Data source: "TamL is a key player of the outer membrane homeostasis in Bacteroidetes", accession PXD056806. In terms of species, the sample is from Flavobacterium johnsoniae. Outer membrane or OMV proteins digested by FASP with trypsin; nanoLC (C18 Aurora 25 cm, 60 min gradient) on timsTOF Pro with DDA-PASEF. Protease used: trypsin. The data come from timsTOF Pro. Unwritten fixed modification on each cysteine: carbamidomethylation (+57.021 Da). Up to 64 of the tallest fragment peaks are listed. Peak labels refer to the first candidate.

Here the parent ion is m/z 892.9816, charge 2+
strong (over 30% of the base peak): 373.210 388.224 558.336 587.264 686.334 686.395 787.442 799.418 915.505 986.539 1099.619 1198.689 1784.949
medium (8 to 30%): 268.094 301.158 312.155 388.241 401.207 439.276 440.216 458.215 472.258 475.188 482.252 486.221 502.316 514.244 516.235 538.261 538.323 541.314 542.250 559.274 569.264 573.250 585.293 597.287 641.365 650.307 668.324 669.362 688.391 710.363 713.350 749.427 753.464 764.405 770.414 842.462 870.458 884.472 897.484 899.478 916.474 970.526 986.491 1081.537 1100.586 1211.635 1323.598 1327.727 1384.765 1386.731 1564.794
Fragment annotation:
m/z 1099.619: y10
m/z 986.539: y9
m/z 787.442: y7
m/z 558.336: y5
m/z 587.264: b6
m/z 1784.949: precursor
m/z 686.334: b7
m/z 915.505: y8
m/z 799.418: b8
m/z 373.210: a4
m/z 686.395: y6
m/z 1198.689: y11
m/z 388.224: y3
m/z 559.274: a6
m/z 884.472: precursor-NH3++
m/z 401.207: b4
m/z 1384.765: y13
m/z 770.414: y7-NH3
m/z 669.362: y6-NH3
m/z 668.324: b7-H2O
m/z 458.215: b5
m/z 541.314: y5-NH3
m/z 1327.727: y12
m/z 870.458: b9
m/z 569.264: b6-H2O
m/z 897.484: y8-H2O
m/z 440.216: b5-H2O
m/z 842.462: y16++
m/z 1081.537: b11-H2O
m/z 749.427: y14++
Leading candidate: TADLGEVLAQTQGINVR (99%)
Modifications: none
Chemical formula: C75H129N23O27
Mass error: +3.3 ppm
Share of listed intensity explained: 75%
Protein match: TonB-dependent receptor, plug (Fjoh_3179, A5FF33)
Position in protein: 141-157
Measured neutral mass: 1783.949 Da
Stretches of unproven order: A2-D3, G13-I14, N15-R17